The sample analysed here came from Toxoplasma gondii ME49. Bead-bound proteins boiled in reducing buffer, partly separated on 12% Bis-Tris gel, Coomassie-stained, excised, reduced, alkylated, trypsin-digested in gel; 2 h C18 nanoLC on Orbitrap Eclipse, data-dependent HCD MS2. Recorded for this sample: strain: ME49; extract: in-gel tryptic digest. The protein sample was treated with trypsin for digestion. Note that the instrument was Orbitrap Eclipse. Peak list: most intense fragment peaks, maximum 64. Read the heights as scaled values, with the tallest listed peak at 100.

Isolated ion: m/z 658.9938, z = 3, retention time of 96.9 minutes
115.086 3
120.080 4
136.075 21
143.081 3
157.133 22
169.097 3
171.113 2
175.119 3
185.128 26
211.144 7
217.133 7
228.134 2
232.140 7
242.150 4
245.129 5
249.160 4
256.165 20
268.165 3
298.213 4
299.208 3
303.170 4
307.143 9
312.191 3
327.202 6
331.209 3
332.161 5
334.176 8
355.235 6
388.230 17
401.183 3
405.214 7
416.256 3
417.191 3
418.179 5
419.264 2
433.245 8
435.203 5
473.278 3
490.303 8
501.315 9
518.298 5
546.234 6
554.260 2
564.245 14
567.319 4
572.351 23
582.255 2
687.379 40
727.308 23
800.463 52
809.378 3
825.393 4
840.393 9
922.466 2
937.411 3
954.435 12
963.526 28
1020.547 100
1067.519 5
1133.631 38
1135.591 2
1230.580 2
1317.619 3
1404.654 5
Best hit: AALAPFSSYLNLYEQC[Carbamidomethyl]K (confident, 99%)
Modifications: carbamidomethylation on C16
Chemical formula: C90H135N21O27S
Monoisotopic mass: 1973.9557 Da
Precursor error: +2.0 ppm
Matched intensity: 26%
Backbone bonds with an ion: 13 of 16
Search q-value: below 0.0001
Neutral mass: 1973.960 Da
Order not shown by the fragments: P5-F6, C16-K17
Marked peaks:
115.086 3 a2
120.080 4 immonium F
136.075 21 immonium Y
143.081 3 b2
157.133 22 unassigned
169.097 3 unassigned
171.113 2 unassigned
175.119 3 unassigned
185.128 26 unassigned
211.144 7 unassigned
217.133 7 unassigned
228.134 2 unassigned
232.140 7 unassigned
242.150 4 unassigned
245.129 5 unassigned
249.160 4 unassigned
256.165 20 b3
268.165 3 unassigned
298.213 4 unassigned
299.208 3 a4
303.170 4 unassigned
307.143 9 y2
312.191 3 unassigned
327.202 6 b4
331.209 3 unassigned
332.161 5 internal-PFS
334.176 8 unassigned
355.235 6 unassigned
388.230 17 unassigned
401.183 3 unassigned
405.214 7 unassigned
416.256 3 unassigned
417.191 3 y3-H2O
418.179 5 y3-NH3
419.264 2 unassigned
433.245 8 unassigned
435.203 5 y3
473.278 3 unassigned
490.303 8 unassigned
501.315 9 unassigned
518.298 5 unassigned
546.234 6 y4-H2O
554.260 2 unassigned
564.245 14 y4
567.319 4 unassigned
572.351 23 unassigned
582.255 2 internal-PFSSY
687.379 40 unassigned
727.308 23 y5
800.463 52 unassigned
809.378 3 unassigned
825.393 4 unassigned
840.393 9 y6
922.466 2 unassigned
937.411 3 y7-NH3
954.435 12 y7
963.526 28 unassigned
1020.547 100 unassigned
1067.519 5 y8
1133.631 38 unassigned
1135.591 2 unassigned
1230.580 2 y9
1317.619 3 y10
1404.654 5 y11
Probably mixed in: ALLGYLDALGVGR, charge 2, m/z 659.38; its peaks: y1 175.12, b2 185.13, y2 232.14, b3 298.21, y3 331.21, b4 355.24, y4 388.23, y5 501.32, b5 518.30, y6 572.35, y7 687.38, y8 800.46, y9 963.53, y10 1020.55, y11 1133.63